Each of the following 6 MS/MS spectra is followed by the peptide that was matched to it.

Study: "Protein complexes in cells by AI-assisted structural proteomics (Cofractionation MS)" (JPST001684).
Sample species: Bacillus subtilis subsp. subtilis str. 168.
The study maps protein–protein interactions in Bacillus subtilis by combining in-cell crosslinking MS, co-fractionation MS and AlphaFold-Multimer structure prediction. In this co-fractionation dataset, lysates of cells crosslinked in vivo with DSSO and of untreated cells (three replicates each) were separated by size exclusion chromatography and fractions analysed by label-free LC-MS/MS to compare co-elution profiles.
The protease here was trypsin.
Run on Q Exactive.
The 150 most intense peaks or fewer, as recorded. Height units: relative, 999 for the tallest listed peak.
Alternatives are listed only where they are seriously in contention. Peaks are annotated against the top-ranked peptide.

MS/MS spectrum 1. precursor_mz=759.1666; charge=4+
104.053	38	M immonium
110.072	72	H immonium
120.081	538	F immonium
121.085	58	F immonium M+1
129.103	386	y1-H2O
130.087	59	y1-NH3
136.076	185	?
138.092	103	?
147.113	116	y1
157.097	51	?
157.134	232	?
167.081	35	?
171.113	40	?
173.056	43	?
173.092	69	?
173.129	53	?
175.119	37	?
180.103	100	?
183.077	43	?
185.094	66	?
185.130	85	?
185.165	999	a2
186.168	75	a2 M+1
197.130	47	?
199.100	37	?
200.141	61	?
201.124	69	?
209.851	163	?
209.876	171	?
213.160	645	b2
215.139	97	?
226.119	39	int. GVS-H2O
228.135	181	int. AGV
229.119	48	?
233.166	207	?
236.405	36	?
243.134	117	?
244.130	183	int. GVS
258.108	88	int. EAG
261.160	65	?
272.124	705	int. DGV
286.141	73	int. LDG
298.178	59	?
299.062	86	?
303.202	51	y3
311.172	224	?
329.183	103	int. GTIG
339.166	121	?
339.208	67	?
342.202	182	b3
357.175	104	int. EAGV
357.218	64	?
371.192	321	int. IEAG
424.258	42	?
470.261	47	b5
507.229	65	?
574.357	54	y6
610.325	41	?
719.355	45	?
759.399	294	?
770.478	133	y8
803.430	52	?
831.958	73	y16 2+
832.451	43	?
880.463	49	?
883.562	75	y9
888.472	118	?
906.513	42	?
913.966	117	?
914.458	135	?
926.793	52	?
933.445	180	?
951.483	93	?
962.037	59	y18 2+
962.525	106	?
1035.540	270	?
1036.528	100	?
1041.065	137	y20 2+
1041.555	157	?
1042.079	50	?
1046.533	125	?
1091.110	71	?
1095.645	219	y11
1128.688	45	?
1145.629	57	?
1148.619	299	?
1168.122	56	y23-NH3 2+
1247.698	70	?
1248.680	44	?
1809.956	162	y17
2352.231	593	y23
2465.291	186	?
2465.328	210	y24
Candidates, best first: {"VIEAGVLDGVSAIFGMHNKPDLPVGTIGVK": "99%"}
Precursor mass error: +0.1 ppm | Residues whose order the peaks leave open: V1-I2, A4-G5, D8-V10, S11-A12, G15-K19, P20-D21, P23-V24, G25-I27, G28-V29

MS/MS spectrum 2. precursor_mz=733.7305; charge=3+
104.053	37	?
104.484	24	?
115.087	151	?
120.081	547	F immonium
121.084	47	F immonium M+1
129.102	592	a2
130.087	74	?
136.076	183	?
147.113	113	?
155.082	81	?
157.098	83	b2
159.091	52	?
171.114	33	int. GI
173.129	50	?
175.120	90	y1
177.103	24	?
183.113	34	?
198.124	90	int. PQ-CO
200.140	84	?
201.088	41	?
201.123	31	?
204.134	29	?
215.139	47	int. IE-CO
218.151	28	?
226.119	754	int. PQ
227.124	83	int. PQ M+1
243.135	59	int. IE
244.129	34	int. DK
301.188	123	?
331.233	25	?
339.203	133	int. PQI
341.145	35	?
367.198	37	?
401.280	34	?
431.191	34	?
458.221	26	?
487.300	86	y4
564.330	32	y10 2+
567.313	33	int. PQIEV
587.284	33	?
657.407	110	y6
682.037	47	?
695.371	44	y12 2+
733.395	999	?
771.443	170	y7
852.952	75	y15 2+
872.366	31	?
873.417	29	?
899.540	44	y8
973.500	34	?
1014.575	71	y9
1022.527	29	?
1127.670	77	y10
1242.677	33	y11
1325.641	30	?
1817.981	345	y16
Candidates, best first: {"GVPQIEVSFDIDKNGIVNVR": "99%"}
Precursor mass error: +0.1 ppm | Protein match: Chaperone protein DnaK (dnaK, P17820) | Residues whose order the peaks leave open: G1-V2, P3-Q4, E6-S8, G15-I16, V17-V19

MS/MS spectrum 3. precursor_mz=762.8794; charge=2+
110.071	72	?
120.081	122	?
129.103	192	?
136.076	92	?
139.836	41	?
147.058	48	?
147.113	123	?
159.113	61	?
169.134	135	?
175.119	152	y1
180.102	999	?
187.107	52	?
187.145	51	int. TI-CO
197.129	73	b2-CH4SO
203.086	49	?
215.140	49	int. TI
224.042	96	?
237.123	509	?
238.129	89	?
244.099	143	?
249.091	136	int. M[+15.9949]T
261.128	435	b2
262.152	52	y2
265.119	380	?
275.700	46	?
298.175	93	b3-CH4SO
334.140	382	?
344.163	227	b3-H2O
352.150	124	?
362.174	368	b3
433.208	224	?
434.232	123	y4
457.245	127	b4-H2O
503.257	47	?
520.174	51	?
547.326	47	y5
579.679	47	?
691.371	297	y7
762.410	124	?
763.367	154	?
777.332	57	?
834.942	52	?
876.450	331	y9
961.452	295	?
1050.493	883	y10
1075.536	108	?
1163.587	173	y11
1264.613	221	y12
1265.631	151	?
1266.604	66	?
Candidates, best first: {"IM[+15.9949]TIC[+71.0371]NAGSIATSR": "90%"}
Protein match: Methylthioribose-1-phosphate isomerase (mtnA, O31662)

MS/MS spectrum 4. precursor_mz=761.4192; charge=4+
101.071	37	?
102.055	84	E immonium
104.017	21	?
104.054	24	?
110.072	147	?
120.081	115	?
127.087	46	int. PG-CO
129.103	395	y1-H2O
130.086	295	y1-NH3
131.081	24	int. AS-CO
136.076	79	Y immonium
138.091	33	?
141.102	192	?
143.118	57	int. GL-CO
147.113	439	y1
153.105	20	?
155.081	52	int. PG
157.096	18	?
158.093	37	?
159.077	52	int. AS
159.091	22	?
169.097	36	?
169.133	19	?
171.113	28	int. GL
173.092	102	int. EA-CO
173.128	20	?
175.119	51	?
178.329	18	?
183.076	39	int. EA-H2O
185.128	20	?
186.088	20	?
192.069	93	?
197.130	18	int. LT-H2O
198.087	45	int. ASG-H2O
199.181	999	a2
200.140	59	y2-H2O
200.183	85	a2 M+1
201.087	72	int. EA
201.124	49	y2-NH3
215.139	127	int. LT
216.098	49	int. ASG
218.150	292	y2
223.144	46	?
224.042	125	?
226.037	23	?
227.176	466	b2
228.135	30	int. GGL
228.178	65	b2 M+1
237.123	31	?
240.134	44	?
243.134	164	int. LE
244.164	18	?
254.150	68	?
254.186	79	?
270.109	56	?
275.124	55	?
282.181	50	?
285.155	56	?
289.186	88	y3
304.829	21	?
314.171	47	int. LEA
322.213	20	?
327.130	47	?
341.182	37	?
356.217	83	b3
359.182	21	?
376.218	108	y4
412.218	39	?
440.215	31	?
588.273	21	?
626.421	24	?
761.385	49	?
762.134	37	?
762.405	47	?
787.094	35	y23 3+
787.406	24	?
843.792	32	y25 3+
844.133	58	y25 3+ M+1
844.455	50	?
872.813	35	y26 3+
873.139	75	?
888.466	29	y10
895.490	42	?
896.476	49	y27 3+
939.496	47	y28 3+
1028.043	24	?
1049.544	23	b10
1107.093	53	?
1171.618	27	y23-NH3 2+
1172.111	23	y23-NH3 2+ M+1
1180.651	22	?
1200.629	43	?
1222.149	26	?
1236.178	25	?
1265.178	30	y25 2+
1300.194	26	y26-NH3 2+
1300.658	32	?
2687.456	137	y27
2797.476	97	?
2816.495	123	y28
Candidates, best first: {"ILEASGLTYTIIRPGGLRNEPGTGTVSAAK": "90%"}
Precursor mass error: -1.1 ppm | Protein match: Uncharacterized sugar epimerase YhfK (yhfK, O07609) | Residues whose order the peaks leave open: G6-L7, T8-T10, I11-E20, P21-V26

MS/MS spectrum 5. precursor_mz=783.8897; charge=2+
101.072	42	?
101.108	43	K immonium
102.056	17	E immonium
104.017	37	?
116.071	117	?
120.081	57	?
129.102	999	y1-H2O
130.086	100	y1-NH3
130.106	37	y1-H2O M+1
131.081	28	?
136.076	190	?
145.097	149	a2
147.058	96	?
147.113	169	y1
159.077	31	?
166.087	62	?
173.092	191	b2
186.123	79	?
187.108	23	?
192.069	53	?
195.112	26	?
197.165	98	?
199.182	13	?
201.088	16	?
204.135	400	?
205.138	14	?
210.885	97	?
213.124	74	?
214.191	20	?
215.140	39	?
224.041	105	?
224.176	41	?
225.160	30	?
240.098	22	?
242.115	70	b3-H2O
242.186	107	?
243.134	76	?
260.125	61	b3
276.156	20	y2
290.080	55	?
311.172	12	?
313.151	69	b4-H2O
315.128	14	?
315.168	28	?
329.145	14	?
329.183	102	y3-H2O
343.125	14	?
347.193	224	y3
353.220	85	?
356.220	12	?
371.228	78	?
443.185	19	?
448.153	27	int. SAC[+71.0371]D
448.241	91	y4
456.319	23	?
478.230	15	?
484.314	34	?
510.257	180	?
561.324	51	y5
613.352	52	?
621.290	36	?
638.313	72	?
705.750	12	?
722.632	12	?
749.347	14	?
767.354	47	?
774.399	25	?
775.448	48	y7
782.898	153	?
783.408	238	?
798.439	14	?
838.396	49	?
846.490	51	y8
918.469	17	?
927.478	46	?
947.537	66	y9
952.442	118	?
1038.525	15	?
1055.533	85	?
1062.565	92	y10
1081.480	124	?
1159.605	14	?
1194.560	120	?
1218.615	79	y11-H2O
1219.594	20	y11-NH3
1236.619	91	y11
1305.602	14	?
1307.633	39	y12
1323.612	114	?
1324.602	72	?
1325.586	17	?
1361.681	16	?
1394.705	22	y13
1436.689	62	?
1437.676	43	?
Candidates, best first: {"TASAC[+71.0371]DTATIITAEK": "90%"}
Protein match: Uncharacterized protein YbfG (ybfG, O31447)

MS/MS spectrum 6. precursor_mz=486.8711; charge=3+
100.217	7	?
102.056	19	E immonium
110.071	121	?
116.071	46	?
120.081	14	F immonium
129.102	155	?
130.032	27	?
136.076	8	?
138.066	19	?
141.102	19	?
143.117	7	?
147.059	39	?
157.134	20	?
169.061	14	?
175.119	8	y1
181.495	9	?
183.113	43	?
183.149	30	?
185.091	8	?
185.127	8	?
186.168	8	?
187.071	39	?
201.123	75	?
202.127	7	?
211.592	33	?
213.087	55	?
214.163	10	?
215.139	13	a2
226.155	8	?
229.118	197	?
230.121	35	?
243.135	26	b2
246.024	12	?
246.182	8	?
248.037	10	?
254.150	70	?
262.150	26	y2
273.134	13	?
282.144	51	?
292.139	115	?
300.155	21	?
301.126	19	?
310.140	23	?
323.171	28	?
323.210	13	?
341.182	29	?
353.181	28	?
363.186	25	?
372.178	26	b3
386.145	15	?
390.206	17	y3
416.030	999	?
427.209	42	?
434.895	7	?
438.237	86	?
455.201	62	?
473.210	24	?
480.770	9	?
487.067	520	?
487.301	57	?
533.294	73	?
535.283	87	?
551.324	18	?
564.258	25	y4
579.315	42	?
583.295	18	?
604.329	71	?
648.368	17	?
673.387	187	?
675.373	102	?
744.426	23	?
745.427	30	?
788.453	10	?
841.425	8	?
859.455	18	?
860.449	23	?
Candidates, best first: {"IEEFC[+71.0371]SDC[+71.0371]QSR": "90%"}
Protein match: Histidine--tRNA ligase (hisS, O32039)